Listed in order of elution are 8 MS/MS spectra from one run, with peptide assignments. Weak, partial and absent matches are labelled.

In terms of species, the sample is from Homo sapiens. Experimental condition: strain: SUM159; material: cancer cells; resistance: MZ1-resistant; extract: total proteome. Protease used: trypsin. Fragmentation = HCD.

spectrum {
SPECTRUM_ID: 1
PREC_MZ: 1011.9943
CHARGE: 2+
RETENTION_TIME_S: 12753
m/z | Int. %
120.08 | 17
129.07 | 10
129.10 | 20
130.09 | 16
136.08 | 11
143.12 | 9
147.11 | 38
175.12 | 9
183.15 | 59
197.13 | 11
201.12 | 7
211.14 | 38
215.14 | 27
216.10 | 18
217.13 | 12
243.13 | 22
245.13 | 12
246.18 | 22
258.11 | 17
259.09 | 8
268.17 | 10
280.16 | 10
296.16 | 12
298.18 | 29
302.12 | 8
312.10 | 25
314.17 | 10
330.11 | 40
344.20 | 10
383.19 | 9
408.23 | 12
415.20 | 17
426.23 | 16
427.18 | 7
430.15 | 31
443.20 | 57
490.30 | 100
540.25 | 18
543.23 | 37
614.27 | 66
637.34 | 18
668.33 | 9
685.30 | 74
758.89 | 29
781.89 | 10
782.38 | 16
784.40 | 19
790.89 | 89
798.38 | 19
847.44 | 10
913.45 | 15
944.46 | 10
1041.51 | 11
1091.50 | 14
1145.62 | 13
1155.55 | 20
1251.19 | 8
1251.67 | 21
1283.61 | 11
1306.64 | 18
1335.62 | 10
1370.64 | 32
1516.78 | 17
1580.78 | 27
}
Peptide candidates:
1. C[+39.9949]SVLPLSQNQEFM[+15.9949]PFVK [likely]
Neutral mass: 2021.974 Da
Marked peaks: 120.08: Imm-F, 129.10: y1-H2O+, 130.09: y1-NH3+, 147.11: y1+, 183.15: int LP-CO, 201.12: int LS, 211.14: int LP, 216.10: int SQ, 217.13: int PF-CO, 245.13: int PF, 246.18: y2+, 258.11: int QE, 280.16: int PLS-H2O, 298.18: int PLS, 302.12: a3+, 312.10: b3-H2O+, 330.11: b3+, 344.20: int PFV, 415.20: a4+, 426.23: int PLSQ, 443.20: b4+, 490.30: y4+, 540.25: b5+, 637.34: y5+, 668.33: int PLSQNQ, 758.89: y13-CH4SO++, 781.89: y13-H2O++, 782.38: y13-NH3++, 784.40: y6+, 790.89: y13++, 847.44: y14++, 913.45: y7+, 1041.51: y8+, 1155.55: y9+, 1283.61: y10+, 1306.64: y11-CH4SO+, 1370.64: y11+, 1516.78: y13-CH4SO+, 1580.78: y13+

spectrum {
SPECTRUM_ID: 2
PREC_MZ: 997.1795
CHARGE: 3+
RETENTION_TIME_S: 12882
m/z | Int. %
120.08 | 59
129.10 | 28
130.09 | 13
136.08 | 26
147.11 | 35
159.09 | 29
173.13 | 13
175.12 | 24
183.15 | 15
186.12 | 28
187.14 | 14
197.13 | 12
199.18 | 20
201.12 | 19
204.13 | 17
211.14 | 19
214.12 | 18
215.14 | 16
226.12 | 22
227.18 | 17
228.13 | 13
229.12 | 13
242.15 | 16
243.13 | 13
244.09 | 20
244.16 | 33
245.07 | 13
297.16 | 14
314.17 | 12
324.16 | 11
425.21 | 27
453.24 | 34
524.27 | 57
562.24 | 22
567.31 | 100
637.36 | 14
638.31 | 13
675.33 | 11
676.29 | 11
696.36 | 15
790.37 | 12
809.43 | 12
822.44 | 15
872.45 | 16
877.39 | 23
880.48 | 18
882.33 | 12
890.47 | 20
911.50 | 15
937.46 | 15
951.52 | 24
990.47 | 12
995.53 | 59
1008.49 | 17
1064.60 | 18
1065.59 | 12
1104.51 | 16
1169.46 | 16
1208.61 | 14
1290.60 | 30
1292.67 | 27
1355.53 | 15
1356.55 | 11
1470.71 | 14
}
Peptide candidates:
1. TILM[+15.9949]QSSLPQAQLASIWNLSDIDQDGK selected as M+1 [very likely]
Cleavages seen: 11 of 26
Species: Homo sapiens
Neutral mass: 2988.517 Da (M+1 peak)
Marked peaks: 129.10: y1-H2O+, 130.09: y1-NH3+, 147.11: y1+, 159.09: Imm-W, 186.12: y2-H2O+, 187.14: a2+, 197.13: b2-H2O+, 204.13: y2+, 215.14: b2+, 297.16: int PQA, 562.24: y5+, 675.33: y6+, 872.45: b8-H2O+, 877.39: y8+, 890.47: b8+, 937.46: y17++, 990.47: y9+, 1104.51: y10+, 1290.60: y11+

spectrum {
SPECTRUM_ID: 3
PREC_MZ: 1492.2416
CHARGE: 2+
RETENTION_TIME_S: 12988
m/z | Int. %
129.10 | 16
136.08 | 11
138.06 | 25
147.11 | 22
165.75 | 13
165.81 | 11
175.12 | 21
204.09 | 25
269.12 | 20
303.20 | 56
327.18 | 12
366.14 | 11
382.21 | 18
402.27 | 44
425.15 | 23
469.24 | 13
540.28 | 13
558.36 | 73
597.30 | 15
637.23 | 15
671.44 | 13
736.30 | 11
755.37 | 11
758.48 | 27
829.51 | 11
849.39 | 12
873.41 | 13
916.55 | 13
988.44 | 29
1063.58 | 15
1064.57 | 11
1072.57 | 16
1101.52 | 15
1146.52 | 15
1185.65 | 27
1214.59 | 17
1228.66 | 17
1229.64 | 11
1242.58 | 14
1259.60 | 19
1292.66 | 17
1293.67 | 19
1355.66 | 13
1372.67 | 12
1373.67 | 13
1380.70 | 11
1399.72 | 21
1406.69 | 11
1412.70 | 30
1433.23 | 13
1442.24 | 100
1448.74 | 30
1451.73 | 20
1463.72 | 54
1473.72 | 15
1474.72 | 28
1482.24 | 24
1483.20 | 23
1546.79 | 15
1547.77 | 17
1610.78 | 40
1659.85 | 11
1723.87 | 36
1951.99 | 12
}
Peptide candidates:
1. ASPGNLSQFEDILFGNNDM[+15.9949]SASIGVVGVK selected as M+1 [near certain]
Cleavages seen: 18 of 28
Species: Homo sapiens
Neutral mass: 2982.469 Da (M+1 peak)
Marked peaks: 129.10: y1-H2O+, 147.11: y1+, 269.12: int PGN, 303.20: y3+, 382.21: int PGNL, 402.27: y4+, 469.24: int PGNLS, 540.28: b6+, 558.36: y6+, 597.30: int PGNLSQ, 671.44: y7+, 755.37: b8+, 758.48: y8+, 829.51: y9+, 916.55: y10+, 1063.58: y11+, 1242.58: b12-NH3+, 1259.60: b12+, 1292.66: y13+, 1293.67: y13+ isotope, 1355.66: b13-NH3+, 1372.67: b13+, 1373.67: b13+ isotope, 1380.70: y27-CH4SO++, 1399.72: y15-CH4SO+, 1406.69: y14+, 1412.70: y27++, 1463.72: y15+, 1483.20: precursor-NH3++, 1546.79: y16-CH4SO+, 1610.78: y16+, 1723.87: y17+, 1951.99: y19+

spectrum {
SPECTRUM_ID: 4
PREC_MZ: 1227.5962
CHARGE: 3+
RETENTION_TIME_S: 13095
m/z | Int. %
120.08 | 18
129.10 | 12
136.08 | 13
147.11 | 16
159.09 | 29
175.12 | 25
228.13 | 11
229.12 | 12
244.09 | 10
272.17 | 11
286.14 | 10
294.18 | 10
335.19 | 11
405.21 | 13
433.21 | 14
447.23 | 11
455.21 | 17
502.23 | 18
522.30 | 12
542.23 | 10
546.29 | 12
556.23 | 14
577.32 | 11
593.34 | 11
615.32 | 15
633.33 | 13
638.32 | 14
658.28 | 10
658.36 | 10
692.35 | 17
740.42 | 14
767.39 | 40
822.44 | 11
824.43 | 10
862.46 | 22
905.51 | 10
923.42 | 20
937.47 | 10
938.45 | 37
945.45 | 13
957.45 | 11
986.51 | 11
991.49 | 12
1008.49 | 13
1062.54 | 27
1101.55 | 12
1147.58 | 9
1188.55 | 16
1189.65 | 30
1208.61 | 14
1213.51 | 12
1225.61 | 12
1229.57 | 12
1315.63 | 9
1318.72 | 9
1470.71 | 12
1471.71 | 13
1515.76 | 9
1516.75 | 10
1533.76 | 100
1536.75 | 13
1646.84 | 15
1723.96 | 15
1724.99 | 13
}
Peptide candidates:
1. VEGFLSPQQSDPDAM[+15.9949]NLWIPSSSLAEGIDLETSK selected as M+3 [very likely]
Cleavages seen: 15 of 33
Species: Homo sapiens
Neutral mass: 3679.767 Da (M+3 peak)
Marked peaks: 120.08: Imm-F, 129.10: y1-H2O+, 147.11: y1+, 159.09: y3-H2O++, 228.13: int NL, 229.12: b2+, 286.14: b3+, 335.19: y3+, 405.21: a4+, 433.21: b4+, 447.23: int EGFL, 546.29: b5+, 556.23: int PQQSD, 577.32: y5+, 615.32: b6-H2O+, 633.33: b6+, 658.28: int PDAM[+15.9949]NL, 692.35: y6+, 767.39: y15++, 862.46: y8+, 991.49: y9+, 1062.54: y10+, 1188.55: b11+, 1515.76: y15-H2O+, 1516.75: y15-NH3+, 1533.76: y15+, 1646.84: y16+

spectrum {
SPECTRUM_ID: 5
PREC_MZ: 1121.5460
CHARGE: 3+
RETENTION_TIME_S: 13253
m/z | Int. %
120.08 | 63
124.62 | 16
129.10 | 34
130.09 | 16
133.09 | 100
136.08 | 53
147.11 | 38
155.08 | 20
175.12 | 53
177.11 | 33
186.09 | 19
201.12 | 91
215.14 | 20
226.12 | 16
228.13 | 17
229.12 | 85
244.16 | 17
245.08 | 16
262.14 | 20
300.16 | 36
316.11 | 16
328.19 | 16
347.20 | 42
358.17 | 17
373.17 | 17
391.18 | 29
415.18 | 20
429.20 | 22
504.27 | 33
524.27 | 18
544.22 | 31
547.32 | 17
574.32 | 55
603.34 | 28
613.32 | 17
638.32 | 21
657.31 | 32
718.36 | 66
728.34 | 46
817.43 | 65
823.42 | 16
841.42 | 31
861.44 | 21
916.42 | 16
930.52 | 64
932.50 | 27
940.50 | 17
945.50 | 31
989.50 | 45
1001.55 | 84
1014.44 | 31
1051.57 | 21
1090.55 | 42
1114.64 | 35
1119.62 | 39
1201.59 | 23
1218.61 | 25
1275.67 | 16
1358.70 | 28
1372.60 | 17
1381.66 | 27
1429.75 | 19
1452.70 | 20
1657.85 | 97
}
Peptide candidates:
1. LETTWMTAVGLSEM[+15.9949]AAEAAYQTGADQASITAR selected as M+2 [very likely]
2. LETTWM[+15.9949]TAVGLSEMAAEAAYQTGADQASITAR selected as M+2 [long shot]
Localization is not certain.
Cleavages seen: 9 of 31
Species: Homo sapiens
Neutral mass: 3361.616 Da (M+2 peak)
Marked peaks for the first candidate: 136.08: Imm-Y, 175.12: y1+, 215.14: a2+, 347.20: y3+, 547.32: y5+, 861.44: y8+, 916.42: b8-H2O+, 989.50: y10+, 1090.55: y11+, 1201.59: y12-NH3+, 1218.61: y12+, 1381.66: y13+, 1452.70: y14+

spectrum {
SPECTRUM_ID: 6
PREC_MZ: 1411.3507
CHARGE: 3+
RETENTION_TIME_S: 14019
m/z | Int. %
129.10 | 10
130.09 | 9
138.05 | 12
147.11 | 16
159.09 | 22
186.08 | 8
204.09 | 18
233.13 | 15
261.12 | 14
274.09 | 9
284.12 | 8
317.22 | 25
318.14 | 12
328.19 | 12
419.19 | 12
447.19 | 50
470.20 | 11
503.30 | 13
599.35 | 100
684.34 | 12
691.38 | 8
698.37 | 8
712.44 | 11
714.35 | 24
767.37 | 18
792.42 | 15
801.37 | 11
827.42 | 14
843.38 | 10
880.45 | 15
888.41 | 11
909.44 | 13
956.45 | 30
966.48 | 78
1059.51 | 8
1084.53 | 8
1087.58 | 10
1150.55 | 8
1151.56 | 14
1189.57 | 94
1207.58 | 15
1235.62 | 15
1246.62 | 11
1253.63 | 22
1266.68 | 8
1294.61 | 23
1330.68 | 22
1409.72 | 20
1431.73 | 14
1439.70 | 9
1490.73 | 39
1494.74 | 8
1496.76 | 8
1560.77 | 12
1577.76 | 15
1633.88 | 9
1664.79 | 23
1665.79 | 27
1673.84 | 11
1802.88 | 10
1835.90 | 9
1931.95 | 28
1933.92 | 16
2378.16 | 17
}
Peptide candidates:
1. VLDIQEEEPSIWAETIPYGEPGISSPVSGGWDTSTWGLK selected as M+1 [near certain]
Cleavages seen: 20 of 38
Species: Homo sapiens
Neutral mass: 4231.030 Da (M+1 peak)
Marked peaks: 129.10: y1-H2O+, 130.09: y1-NH3+, 147.11: y1+, 159.09: Imm-W, 233.13: int PY-CO, 261.12: int PY, 284.12: int GEP, 317.22: y3+, 318.14: int PYG, 328.19: b3+, 447.19: int PYGE, 503.30: y4+, 684.34: int PSIWAE, 691.38: y6+, 698.37: b6+, 792.42: y7+, 827.42: b7+, 909.44: y18-NH3++, 956.45: b8+, 966.48: y19++, 1059.51: y21++, 1150.55: y10+, 1151.56: y10+ isotope, 1189.57: y23++, 1207.58: y11+, 1235.62: b11-H2O+, 1253.63: b11+, 1294.61: y12+, 1439.70: b12+, 1490.73: y14+, 1577.76: y15+, 1664.79: y16+, 1665.79: y16+ isotope, 1835.90: b16-H2O+, 1931.95: y19+

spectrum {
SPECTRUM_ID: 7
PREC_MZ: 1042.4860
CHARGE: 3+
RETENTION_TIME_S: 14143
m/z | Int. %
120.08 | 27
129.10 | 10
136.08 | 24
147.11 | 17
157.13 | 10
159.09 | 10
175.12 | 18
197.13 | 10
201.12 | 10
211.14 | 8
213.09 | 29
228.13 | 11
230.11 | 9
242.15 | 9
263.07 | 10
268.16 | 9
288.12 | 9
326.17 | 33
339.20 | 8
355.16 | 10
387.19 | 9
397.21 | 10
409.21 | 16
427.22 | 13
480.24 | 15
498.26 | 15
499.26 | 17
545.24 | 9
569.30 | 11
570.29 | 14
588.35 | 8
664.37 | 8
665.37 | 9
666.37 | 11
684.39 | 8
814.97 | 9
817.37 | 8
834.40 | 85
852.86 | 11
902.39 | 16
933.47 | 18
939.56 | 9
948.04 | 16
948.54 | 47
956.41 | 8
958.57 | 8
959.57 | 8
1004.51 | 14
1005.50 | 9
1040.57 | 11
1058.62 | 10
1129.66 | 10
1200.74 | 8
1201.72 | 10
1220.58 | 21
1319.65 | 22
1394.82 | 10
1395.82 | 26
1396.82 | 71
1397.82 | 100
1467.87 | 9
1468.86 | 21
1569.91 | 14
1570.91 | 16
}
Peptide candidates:
1. FANTM[+15.9949]EFVEDYLNNVVSEAVPFANEEK selected as M+3 [very likely]
Cleavages seen: 7 of 26
Species: Homo sapiens
Neutral mass: 3124.436 Da (M+3 peak)
Marked peaks: 120.08: Imm-F, 129.10: y1-H2O+, 136.08: Imm-Y, 147.11: y1+, 268.16: int AVP, 288.12: int SEA, 387.19: y3-H2O+, 397.21: int EAVP, 817.37: y7-NH3+, 834.40: y7+, 933.47: y8+, 956.41: b8+, 1004.51: y9+, 1220.58: y11+, 1319.65: y12+

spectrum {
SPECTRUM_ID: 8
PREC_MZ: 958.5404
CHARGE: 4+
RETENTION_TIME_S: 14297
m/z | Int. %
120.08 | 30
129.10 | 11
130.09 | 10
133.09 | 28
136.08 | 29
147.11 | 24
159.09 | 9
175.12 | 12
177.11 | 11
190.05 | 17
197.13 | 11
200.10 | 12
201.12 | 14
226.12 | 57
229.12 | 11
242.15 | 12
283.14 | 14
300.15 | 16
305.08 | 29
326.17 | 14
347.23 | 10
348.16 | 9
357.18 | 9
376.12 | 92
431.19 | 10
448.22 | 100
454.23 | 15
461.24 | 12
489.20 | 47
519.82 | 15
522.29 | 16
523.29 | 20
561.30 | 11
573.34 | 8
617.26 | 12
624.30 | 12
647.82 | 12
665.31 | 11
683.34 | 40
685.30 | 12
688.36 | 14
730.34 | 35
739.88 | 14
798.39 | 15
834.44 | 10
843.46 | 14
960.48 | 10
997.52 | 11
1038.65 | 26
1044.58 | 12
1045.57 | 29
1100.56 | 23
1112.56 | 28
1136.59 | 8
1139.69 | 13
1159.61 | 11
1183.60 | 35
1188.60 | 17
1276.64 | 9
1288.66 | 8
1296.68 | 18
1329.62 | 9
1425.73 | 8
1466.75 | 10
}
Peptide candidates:
1. VTGISGATAENVPVEQIVENNDIIILTPQILVNNLK selected as M+2 [toss-up]
Neutral mass: 3830.132 Da (M+2 peak)
Marked peaks: 129.10: y1-H2O+, 130.09: y1-NH3+, 147.11: y1+, 201.12: b2+, 519.82: y9++, 1100.56: b12+, 1139.69: y10+, 1296.68: b14+, 1425.73: b15+